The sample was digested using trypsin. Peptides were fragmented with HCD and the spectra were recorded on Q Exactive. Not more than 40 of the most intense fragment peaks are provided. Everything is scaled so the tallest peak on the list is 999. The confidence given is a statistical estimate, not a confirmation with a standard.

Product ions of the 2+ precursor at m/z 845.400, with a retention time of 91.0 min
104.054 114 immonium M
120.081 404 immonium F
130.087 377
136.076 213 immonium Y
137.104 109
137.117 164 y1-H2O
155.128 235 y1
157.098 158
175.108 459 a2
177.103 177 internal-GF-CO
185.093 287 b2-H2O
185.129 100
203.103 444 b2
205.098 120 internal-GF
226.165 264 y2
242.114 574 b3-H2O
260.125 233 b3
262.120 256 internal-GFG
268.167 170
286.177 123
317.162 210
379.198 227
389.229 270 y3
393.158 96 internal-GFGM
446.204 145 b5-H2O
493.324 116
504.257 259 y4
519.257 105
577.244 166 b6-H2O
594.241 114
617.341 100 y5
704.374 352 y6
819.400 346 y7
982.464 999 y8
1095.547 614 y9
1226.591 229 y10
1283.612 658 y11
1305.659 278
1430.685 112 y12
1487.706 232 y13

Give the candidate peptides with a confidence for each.
* TTGFGMIYDSLDYAK[Label:13C(6)15N(2)] (99%)